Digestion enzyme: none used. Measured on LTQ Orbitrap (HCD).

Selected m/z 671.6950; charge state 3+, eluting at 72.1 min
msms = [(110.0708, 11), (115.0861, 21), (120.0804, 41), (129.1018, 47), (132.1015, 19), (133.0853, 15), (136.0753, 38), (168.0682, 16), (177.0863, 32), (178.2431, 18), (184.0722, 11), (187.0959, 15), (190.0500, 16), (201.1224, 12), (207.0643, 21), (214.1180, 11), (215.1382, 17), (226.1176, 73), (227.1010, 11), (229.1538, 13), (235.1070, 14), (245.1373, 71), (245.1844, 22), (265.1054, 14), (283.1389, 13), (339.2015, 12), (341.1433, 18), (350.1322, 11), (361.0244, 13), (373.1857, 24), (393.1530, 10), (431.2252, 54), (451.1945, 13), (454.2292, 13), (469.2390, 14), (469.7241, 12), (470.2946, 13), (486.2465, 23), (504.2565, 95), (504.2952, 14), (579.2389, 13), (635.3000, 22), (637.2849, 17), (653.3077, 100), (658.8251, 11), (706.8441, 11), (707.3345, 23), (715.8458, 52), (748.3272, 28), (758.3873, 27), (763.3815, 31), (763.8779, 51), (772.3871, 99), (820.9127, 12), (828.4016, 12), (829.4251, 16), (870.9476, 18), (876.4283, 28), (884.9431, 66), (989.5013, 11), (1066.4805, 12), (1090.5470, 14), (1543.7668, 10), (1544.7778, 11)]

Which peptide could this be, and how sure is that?
- SRYPEDKITPENLPQIL (confidence 99%)

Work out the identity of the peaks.
132.1015: y1
136.0753: immonium Y
215.1382: internal IT
226.1176: internal PQ
227.1010: internal PE
245.1844: y2
339.2015: internal LPQ
341.1433: internal PEN
454.2292: internal PENL
470.2946: y4
486.2465: b4-H2O
504.2565: b4
658.8251: b11^2+
706.8441: b12-H2O^2+
707.3345: b12-NH3^2+
715.8458: b12^2+
748.3272: b6
763.3815: b13-H2O^2+
763.8779: b13-NH3^2+
772.3871: b13^2+
820.9127: b14^2+
884.9431: b15^2+
989.5013: b8
1090.5470: b9
1543.7668: b13
1544.7778: b13 13C

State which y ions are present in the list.
y1, y2 and y4.

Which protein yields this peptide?
Matrin-3 (MATR3, P43243), residues 126 to 142.